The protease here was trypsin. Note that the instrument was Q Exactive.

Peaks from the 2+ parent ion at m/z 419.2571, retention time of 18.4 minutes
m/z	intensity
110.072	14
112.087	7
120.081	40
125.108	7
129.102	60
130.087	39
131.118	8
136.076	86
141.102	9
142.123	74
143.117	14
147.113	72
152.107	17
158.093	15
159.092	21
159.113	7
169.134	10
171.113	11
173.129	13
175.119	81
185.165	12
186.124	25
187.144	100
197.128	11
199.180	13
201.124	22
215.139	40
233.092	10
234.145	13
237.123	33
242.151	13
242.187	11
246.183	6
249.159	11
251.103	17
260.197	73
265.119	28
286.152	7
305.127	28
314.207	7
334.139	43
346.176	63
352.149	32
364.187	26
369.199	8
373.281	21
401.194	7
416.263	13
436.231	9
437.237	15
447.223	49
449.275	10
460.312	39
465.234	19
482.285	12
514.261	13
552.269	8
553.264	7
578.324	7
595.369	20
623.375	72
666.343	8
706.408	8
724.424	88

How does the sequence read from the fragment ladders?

For the precursor at m/z 419.2571 in charge state 2+, the neutral mass is 836.500 Da.

The y series goes from the C-terminus, and its starting value is water plus a proton (19.018):
y1 147.113: +128.095 = K
y2 260.197: +113.084 = L/I
y3 373.281: +113.084 = L/I
y4 460.312: +87.031 = S
y5 623.375: +163.063 = Y
y6 724.424: +101.049 = T
From the final y ion to the whole peptide (MH+): 113.08 = L/I

From a start of one proton (1.007), the b ions read from the N-terminal end:
b2 215.139: +214.132 = tentatively L/I + T, order unknown
b4 465.234: +250.095 = tentatively S + Y, order unknown
b5 578.324: +113.090 = L/I
Difference between MH+ less water and the last b ion: 241.17 = tentatively K + L/I, order unknown

The matching peptide is ITYSLIK; 836.501 Da is its calculated mass. Telling L from I takes more than these masses.

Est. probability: 99%
Marked peaks:
129.10,y1-18
130.09,y1-17
136.08,Imm-Y
147.11,y1
173.13,internal SL-28
187.14,a2
197.13,b2-18
201.12,internal SL
215.14,b2
233.09,internal YS-18
237.12,internal TY-28
242.19,y2-18
251.10,internal YS
260.20,y2
265.12,internal TY
314.21,internal SLI
334.14,internal TYS-18
346.18,internal YSL-18
352.15,internal TYS
364.19,internal YSL
373.28,y3
437.24,a4
447.22,b4-18
460.31,y4
465.23,b4
578.32,b5
623.38,y5
706.41,y6-18
724.42,y6